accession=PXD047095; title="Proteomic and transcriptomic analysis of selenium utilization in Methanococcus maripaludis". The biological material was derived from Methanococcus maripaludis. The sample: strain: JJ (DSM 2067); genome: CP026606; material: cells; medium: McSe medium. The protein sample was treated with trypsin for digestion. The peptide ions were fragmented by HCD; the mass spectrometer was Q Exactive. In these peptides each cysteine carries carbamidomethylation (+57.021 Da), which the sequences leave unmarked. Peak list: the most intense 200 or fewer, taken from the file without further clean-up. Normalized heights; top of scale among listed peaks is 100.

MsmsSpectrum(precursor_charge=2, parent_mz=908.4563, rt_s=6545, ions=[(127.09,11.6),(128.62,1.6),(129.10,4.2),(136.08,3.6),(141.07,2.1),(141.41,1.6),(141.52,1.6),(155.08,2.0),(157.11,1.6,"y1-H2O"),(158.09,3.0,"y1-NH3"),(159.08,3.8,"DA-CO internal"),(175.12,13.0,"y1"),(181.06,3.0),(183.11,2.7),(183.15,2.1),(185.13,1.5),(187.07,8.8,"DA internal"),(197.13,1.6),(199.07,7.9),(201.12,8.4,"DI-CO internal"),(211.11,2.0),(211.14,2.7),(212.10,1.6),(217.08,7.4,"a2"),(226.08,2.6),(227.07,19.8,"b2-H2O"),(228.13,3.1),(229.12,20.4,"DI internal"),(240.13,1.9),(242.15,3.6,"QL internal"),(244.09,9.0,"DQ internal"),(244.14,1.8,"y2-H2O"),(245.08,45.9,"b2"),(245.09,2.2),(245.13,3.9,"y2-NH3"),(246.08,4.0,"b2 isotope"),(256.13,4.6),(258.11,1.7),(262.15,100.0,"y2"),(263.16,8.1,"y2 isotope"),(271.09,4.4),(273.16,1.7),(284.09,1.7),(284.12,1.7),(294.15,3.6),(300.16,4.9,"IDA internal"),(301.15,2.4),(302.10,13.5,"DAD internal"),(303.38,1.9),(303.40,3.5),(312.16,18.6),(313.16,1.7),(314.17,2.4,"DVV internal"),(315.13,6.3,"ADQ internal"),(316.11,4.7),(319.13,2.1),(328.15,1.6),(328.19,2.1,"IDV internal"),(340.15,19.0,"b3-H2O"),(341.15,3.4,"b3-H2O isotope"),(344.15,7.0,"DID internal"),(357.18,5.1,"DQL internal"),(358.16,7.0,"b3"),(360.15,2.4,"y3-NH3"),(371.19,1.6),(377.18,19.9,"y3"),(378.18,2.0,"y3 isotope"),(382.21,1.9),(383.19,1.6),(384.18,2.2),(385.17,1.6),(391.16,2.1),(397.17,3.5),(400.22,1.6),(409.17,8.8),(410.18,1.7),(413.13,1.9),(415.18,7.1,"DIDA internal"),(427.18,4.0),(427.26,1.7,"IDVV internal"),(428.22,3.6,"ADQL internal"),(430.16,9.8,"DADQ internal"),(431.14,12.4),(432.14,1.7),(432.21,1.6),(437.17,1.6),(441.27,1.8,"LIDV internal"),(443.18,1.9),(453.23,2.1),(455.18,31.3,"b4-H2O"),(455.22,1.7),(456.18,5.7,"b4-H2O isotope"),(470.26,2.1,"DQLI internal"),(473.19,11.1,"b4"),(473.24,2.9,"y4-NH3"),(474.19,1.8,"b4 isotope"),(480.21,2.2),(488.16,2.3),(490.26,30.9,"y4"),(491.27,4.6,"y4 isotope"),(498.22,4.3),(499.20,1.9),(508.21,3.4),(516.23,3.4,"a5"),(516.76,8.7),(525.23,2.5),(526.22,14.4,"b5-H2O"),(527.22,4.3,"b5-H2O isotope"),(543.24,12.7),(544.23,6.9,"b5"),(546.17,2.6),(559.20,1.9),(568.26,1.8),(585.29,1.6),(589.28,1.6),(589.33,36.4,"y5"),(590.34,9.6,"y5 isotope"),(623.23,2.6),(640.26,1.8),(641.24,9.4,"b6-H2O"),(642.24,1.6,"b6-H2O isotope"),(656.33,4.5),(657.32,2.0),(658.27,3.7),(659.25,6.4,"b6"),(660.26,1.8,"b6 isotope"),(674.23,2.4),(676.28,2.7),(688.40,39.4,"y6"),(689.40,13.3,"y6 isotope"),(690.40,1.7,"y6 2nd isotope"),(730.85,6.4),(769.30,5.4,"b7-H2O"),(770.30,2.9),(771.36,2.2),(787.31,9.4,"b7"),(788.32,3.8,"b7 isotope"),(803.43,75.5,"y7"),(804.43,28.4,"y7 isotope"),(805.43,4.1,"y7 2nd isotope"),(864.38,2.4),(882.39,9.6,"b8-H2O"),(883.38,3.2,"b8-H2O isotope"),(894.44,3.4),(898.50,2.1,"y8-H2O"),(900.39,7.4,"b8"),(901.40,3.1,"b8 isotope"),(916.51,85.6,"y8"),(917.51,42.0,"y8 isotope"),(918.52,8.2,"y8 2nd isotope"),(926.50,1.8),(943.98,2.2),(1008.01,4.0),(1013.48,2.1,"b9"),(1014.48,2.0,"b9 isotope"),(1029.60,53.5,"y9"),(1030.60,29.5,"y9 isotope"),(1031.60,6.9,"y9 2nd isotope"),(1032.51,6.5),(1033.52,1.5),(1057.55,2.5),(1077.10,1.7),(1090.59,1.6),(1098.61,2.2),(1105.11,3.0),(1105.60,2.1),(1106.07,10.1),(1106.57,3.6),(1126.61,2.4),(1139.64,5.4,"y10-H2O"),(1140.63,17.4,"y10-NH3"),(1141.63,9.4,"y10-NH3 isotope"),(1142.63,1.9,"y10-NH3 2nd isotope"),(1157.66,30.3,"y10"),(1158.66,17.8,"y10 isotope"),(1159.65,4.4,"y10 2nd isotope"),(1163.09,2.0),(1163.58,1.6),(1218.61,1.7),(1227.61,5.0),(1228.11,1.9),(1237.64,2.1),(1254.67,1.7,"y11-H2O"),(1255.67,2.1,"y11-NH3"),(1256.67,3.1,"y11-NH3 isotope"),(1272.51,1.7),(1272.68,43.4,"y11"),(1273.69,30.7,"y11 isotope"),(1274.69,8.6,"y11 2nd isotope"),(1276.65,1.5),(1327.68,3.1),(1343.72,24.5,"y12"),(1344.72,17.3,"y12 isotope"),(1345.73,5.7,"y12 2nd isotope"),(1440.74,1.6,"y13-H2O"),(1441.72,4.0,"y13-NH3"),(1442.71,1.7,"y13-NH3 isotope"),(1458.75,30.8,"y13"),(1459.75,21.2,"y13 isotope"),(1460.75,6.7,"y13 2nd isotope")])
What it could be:
1. EDIDADQLIDVVLDSR | firm, 99%
PTMs: none; Elemental formula: C76H126N20O31; Explained intensity: 80%; Measured neutral mass: 1814.898 Da